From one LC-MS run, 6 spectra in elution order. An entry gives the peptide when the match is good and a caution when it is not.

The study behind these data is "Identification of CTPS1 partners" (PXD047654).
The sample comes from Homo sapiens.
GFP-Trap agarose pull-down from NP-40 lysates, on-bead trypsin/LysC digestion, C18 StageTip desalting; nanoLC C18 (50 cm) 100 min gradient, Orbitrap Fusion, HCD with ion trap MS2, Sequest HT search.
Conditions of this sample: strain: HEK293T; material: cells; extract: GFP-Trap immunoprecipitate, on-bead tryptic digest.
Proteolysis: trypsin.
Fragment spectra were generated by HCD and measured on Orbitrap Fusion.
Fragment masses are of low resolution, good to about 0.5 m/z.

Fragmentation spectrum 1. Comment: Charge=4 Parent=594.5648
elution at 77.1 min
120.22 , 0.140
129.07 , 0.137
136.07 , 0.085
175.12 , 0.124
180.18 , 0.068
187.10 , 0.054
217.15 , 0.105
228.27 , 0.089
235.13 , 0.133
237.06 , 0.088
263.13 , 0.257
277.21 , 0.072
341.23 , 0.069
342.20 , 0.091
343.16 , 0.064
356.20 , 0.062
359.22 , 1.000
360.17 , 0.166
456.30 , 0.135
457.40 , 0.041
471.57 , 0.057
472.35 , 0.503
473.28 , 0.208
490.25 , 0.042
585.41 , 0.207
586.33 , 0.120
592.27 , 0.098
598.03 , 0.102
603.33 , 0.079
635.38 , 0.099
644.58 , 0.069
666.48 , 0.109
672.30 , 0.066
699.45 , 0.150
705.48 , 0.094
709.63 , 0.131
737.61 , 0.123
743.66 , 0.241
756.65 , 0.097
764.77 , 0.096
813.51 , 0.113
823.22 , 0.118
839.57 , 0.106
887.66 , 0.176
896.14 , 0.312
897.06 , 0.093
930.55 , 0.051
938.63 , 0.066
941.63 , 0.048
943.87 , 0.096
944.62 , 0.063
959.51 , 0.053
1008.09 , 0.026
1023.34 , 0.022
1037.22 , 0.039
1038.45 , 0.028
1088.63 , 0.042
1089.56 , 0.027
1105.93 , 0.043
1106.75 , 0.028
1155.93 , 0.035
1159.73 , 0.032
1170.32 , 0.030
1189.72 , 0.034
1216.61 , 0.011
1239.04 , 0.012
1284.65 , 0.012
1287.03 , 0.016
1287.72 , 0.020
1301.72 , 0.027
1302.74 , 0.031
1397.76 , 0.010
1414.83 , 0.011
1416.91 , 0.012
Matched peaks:
175.12  y(1)+ +R
359.22  y(3)+ +PS
180.18  y(3)++
472.35  y(4)+ +L
585.41  y(5)+ +L
699.45  y(6)+ +N
813.51  y(7)+ +N
1159.73  y(9)+ +W(diox)Q
1287.72  y(10)+ +K
644.58  y(10)++
823.22  y(13)++ +DLE
743.66  y(18)+++
263.13  b(2)+ +FD
490.25  b(4)+ +VQ
603.33  b(5)+ +L
959.51  b(8)+ +KDL
1088.63  b(9)+ +E
1216.61  b(10)+ +K
896.14  b(14)++
598.03  b(14)+++
341.23  y(3)-H2O+
342.20  y(3)-NH3+
756.65  y(12)-H2O++
235.13  a(2)+
635.38  y(10)-H2O++ or b(15)+++
705.48  b(17)+++ or y(17)+++
943.87  y(15)++ or b(15)-H2O++
360.17  y(3)+ M+1
1089.56  b(9)+ M+1
First choice: FDVQLKDLEKW(diox)QNNLLPSR (prob. 0.90)
Calculated mass: 2374.2281 Da
Order not fixed by the main ion series: V3-Q4, D7-L8, W11-Q12, P17-S18

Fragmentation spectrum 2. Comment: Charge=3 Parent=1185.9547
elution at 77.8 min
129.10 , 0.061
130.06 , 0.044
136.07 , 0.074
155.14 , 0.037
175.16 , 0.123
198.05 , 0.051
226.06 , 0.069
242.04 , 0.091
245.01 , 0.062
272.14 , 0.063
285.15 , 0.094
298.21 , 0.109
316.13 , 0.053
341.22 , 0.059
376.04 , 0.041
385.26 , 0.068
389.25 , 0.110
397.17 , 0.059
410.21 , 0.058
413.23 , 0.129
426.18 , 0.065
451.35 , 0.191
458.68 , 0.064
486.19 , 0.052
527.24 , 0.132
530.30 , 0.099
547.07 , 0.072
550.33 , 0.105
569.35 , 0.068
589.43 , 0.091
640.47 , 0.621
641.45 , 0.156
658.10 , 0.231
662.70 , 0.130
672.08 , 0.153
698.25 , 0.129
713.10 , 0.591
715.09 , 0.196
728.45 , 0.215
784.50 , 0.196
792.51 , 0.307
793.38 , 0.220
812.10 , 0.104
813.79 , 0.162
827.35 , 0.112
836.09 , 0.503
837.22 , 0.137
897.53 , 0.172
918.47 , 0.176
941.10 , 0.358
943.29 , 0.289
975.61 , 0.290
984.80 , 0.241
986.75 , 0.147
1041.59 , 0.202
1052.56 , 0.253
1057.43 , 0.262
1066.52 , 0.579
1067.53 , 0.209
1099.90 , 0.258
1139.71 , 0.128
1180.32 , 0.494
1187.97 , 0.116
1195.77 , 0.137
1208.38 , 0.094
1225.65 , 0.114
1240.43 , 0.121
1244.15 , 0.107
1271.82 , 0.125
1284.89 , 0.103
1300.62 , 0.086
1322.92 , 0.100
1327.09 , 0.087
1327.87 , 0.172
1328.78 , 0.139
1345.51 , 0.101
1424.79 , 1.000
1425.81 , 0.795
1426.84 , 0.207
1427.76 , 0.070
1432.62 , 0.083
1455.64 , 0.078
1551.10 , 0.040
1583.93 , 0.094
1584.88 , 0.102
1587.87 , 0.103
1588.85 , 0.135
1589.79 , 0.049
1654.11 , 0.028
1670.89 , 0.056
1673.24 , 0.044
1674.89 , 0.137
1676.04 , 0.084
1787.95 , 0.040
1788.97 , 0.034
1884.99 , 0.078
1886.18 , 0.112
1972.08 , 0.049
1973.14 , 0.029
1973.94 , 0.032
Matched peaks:
175.16  y(1)+ +R
451.35  y(3)+ +YL
550.33  y(4)+ +V
784.50  y(6)+ +YA
1041.59  y(8)+ +EQ
1327.87  y(11)+ +GTQ
1424.79  y(12)+ +P
713.10  y(12)++
1587.87  y(13)+ +Y
1674.89  y(14)+ +S
1787.95  y(15)+ +L
1884.99  y(16)+ +P
943.29  y(16)++
1972.08  y(17)+ +S
986.75  y(17)++
285.15  b(2)+ +RQ
413.23  b(3)+ +Q
527.24  b(4)+ +N
640.47  b(5)+ +I
897.53  b(7)+ +KE
1195.77  b(10)+ +GLQ
672.08  b(11)++ +F
728.45  b(12)++ +I
1583.93  b(13)+ +Q
792.51  b(13)++
1670.89  b(14)+ +S
836.09  b(14)++
941.10  b(16)++ +PL
984.80  b(17)++ +S
1066.52  b(18)++ +Y
975.61  b(17)-H2O++
129.10  a(1)+
385.26  a(3)+
136.07  immonium Y
641.45  b(5)+ M+1
1328.78  y(11)+ M+1
1425.81  y(12)+ M+1
1584.88  b(13)+ M+1
1676.04  y(14)+ M+1
1788.97  y(15)+ M+1
1886.18  y(16)+ M+1
1973.14  y(17)+ M+1
First choice: RQQNIKEGLQFIQSPLSYPGTQEQYAVYLR selected as M+1 (prob. 0.99)
Calculated mass: 3553.8318 Da
Order not fixed by the main ion series: R1-Q2, K6-E7, G8-Q10, G20-Q22, E23-Q24, Y25-A26, Y28-L29

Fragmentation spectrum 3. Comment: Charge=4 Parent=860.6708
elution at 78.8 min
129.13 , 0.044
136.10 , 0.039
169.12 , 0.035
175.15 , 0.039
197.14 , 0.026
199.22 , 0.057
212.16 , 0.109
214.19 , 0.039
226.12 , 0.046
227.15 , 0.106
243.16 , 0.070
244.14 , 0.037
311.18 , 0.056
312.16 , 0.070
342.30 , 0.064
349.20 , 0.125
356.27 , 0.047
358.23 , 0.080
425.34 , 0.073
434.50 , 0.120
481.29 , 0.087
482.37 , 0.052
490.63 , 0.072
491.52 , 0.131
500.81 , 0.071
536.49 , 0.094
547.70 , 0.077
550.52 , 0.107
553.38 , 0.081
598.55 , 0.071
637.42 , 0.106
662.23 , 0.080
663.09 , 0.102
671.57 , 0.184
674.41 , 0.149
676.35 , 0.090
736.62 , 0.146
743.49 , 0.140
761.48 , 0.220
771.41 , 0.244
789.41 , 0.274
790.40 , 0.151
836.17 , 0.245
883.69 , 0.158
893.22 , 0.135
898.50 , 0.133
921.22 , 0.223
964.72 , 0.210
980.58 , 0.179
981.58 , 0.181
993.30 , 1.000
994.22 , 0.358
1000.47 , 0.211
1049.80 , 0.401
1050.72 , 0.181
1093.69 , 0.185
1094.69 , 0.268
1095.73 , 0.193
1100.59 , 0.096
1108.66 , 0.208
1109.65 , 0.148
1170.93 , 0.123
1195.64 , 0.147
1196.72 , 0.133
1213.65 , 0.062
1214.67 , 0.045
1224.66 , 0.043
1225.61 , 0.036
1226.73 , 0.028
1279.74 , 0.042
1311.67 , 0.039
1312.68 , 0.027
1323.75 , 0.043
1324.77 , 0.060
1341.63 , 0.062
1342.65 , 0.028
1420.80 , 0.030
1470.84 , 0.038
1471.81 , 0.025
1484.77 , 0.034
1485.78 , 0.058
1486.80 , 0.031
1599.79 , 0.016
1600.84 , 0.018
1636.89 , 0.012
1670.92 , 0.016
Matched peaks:
349.20  y(3)+ +SSR
674.41  y(6)+ +PLD
761.48  y(7)+ +S
898.50  y(8)+ +H
1108.66  y(10)+ +PL
1195.64  y(11)+ +S
1323.75  y(12)+ +Q
1470.84  y(13)+ +F
1599.79  y(14)+ +E
1670.92  y(15)+ +A
836.17  y(15)++
921.22  y(17)++ +GL
964.72  y(18)++ +S
993.30  y(19)++ +G
1049.80  y(20)++ +I
1170.93  y(22)++ +NQ
312.16  b(3)+ +SSH
676.35  b(7)+
789.41  b(8)+ +L
1000.47  b(10)+ +PN
500.81  b(10)++
550.52  b(11)++ +V
1213.65  b(12)+ +N
1341.63  b(13)+ +Q
671.57  b(13)++
883.69  y(16)-H2O++
771.41  b(8)-H2O+
136.10  immonium Y
790.40  b(8)+ M+1
1109.65  y(10)+ M+1
1196.72  y(11)+ M+1
1342.65  b(13)+ M+1
1471.81  y(13)+ M+1
1600.84  y(14)+ M+1
First choice: SSHYGGSLPNVNQIGSGLAEFQSPLHSPLDSSR selected as M+1 (prob. 0.45); SSHYGGSLPNVNQIGSGLAEFQ(deam)SPLHSPLDSSR (prob. 0.25); SSHYGGSLPNVN(deam)QIGSGLAEFQSPLHSPLDSSR (prob. 0.05)

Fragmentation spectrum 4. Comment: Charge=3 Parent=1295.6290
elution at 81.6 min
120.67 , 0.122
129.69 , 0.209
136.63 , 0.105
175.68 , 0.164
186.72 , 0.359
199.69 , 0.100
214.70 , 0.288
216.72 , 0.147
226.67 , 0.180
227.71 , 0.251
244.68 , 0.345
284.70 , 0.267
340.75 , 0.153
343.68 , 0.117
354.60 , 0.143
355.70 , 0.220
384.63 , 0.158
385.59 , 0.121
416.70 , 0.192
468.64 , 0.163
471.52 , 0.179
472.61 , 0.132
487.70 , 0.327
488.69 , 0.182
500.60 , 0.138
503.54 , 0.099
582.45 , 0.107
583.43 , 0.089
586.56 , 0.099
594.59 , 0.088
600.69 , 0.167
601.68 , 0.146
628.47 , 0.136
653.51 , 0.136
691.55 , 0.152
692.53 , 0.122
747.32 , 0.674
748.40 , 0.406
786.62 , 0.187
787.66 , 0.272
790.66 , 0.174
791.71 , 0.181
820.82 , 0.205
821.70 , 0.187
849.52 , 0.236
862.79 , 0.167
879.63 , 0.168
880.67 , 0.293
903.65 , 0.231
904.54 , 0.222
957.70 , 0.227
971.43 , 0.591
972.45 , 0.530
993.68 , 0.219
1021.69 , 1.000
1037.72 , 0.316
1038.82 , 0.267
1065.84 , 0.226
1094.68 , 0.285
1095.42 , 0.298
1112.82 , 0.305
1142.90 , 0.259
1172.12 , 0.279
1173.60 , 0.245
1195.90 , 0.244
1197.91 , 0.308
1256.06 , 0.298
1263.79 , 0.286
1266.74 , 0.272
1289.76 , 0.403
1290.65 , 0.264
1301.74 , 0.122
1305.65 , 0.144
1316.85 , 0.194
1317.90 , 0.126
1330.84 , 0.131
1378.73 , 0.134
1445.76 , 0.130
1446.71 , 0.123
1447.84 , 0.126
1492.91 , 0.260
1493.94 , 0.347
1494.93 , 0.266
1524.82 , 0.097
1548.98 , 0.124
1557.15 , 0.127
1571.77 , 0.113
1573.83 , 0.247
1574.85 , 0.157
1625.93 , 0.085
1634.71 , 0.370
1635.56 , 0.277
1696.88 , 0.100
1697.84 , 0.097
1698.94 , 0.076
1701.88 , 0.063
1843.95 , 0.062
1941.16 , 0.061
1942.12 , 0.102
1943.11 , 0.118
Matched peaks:
186.72  y(3)++ +QPK
628.47  y(5)+ +QK
957.70  y(8)+ +SEI
1316.85  y(11)+ +NNM
1445.76  y(12)+ +E
1573.83  y(14)+ +GA
787.66  y(14)++
1701.88  y(15)+ +Q
1094.68  y(19)++
1447.84  y(25)++
1634.71  y(28)++ +PEF
1266.74  b(11)+
791.71  b(14)++ +TTL
1696.88  b(15)+ +D
1843.95  b(16)+ +F
1941.16  b(17)+ +P
971.43  b(17)++
1317.90  y(11)+ M+1
1446.71  y(12)+ M+1
1574.85  y(14)+ M+1
1697.84  b(15)+ M+1
First choice: NVSTSKPEFEFTTLDFPELQGAENNMSEIQKQPK selected as M+1 (prob. 0.90)
Calculated mass: 3882.8622 Da
Order not fixed by the main ion series: N1-K6, P7-F9, E10-F11, T12-L14, E18-L19, G21-A22, N24-M26, S27-I29, Q30-K31, Q32-K34

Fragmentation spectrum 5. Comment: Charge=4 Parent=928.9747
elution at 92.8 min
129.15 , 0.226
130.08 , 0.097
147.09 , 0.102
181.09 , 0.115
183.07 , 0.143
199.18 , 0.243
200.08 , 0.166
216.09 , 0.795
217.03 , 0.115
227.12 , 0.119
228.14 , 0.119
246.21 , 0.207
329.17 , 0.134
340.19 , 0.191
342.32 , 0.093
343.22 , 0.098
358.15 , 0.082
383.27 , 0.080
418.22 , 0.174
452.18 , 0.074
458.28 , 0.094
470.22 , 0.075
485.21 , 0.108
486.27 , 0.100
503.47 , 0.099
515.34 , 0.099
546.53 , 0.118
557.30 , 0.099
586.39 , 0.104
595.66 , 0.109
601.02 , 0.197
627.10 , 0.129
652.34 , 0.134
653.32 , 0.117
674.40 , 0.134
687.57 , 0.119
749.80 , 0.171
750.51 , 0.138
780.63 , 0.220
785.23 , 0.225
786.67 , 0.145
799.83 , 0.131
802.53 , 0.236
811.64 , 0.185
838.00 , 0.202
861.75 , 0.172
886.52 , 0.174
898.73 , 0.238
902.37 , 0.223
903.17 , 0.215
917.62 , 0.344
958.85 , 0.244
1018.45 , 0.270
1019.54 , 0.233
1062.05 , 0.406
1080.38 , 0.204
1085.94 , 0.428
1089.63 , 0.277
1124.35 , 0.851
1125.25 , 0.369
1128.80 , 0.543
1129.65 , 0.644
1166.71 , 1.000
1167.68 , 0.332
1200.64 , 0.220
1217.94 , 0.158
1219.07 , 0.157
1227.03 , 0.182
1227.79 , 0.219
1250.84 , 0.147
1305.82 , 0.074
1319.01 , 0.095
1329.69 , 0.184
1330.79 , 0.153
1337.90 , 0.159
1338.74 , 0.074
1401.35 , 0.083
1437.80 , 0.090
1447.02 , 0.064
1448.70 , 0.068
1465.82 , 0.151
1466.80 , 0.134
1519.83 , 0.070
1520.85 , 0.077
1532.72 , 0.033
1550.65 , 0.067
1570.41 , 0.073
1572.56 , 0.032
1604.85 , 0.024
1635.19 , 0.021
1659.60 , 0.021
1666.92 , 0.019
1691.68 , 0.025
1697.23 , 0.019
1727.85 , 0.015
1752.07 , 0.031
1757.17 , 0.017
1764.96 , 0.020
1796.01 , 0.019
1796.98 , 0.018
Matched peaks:
147.09  y(1)+ +K
246.21  y(2)+ +V
181.09  y(3)++ +D
418.22  y(4)+ +G
674.40  y(6)+ +QQ
802.53  y(7)+ +Q
1200.64  y(11)+
601.02  y(11)++
1329.69  y(12)+ +E
1124.35  y(20)++
749.80  y(20)+++
1018.45  y(27)+++
1062.05  y(28)+++ +M
1085.94  y(29)+++ +A
1166.71  y(31)+++ +IE
216.09  b(2)+ +SQ
329.17  b(3)+ +I
458.28  b(4)+ +E
1465.82  b(13)+
1519.83  b(27)++
129.15  y(1)-H2O+
228.14  y(2)-H2O+
343.22  y(3)-H2O+
199.18  b(2)-NH3+
1448.70  b(13)-NH3+
917.62  y(8)+ or y(25)+++
1330.79  y(12)+ M+1
1466.80  b(13)+ M+1
First choice: SQIEAMFRGGIFQPELLSSYKEGLLDQQQGDVK selected as M+1 (prob. 0.99)
Calculated mass: 3710.8614 Da
Order not fixed by the main ion series: S1-Q2, F7-Q13, P14-K21, G23-D26

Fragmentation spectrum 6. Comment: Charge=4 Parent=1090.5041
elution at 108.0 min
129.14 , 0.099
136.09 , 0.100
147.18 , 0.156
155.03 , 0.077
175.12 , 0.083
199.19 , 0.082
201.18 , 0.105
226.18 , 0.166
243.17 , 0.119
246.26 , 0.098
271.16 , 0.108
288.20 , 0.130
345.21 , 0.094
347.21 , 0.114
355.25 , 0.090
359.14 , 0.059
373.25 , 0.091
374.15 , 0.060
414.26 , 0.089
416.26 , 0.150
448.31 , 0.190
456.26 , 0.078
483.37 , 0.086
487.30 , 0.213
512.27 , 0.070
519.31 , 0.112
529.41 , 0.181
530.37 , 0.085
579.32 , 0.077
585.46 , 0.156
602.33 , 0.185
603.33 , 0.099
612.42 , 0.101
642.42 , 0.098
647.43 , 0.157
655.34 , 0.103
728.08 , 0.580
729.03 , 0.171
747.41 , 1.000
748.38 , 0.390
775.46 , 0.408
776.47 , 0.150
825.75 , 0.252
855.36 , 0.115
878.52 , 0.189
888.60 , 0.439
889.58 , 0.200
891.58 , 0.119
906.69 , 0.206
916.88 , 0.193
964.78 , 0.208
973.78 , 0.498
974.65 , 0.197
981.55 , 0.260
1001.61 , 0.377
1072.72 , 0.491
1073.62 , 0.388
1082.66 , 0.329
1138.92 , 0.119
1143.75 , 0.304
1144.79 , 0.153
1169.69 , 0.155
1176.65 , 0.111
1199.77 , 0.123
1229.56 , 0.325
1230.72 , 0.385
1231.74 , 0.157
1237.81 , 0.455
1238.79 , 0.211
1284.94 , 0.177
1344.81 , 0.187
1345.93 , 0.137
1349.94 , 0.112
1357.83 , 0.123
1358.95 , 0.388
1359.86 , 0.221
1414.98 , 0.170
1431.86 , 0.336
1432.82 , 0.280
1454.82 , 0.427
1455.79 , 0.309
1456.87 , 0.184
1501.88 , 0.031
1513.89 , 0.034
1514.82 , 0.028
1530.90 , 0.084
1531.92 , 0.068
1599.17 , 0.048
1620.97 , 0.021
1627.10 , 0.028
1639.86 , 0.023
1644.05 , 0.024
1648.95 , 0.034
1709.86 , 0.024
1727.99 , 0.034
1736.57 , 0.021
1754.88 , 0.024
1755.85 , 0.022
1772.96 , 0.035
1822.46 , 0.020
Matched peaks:
175.12  y(1)+ +R
246.26  y(2)+ +A
359.14  y(3)+ +L
416.26  y(4)+ +G
487.30  y(5)+ +A
602.33  y(6)+ +D
878.52  y(8)+ +YL
981.55  y(9)+ +C
1082.66  y(10)+ +T
1229.56  y(11)+ +F
1357.83  y(13)+ +GA
1454.82  y(14)+ +P
728.08  y(14)++
1639.86  y(16)+ +GQ
1754.88  y(17)+ +D
1230.72  y(23)++
1431.86  y(27)++
579.32  b(5)+
855.36  b(7)+ +IY
1169.69  b(10)+ +EGQ
585.46  b(10)++ or y(6)-NH3+
136.09  immonium Y
1455.79  y(14)+ M+1
1755.85  y(17)+ M+1
First choice: FGMDKIYEGQVEVTGDEYNVESIDGQPGAFTCYLDAGLAR selected as M+1 (prob. 0.98)
Calculated mass: 4356.9831 Da
Order not fixed by the main ion series: F1-K5, I6-Y7, E8-Q10, V11-V13, T14-E17, Y18-I23, G25-Q26, G28-A29, Y33-L34